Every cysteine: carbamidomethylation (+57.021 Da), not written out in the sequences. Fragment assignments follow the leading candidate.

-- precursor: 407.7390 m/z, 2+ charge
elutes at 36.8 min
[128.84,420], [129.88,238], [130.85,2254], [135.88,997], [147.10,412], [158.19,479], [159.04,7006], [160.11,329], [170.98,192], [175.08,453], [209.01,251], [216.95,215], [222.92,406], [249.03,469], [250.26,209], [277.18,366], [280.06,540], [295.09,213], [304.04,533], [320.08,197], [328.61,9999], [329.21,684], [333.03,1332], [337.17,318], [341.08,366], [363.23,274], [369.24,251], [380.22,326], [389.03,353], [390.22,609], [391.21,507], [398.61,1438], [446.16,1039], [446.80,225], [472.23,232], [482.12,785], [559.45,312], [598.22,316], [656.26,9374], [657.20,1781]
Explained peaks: 130.85 (a2) | 147.10 (y1) | 159.04 (b2) | 328.61 (y6^2+) | 333.03 (y3) | 369.24 (b4) | 398.61 (precursor-H2O^2+) | 446.16 (y4) | 482.12 (b5) | 656.26 (y6) | 657.20 (y6 iso1)
Candidates:
1. ASPLLGEK: 0.99
Modified residues: none
Elemental formula: C36H63N9O12
Precursor error: +4.7 ppm
Intensity explained: 76%
Bond coverage: 4 of 7
Organism: Escherichia coli
Neutral mass: 813.463 Da
Order taken from the database: A1-S2, P3-L4, G6-E7

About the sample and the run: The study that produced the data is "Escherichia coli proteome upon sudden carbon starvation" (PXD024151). Organism(s): Escherichia coli. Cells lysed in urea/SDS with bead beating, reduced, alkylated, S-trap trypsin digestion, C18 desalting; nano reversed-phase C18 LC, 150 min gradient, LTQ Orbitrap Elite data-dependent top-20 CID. Sample details: material: cells. Cleaved with trypsin. Spectra were recorded on LTQ Orbitrap Elite using CID fragmentation. Fragment tolerance: 0.5 m/z.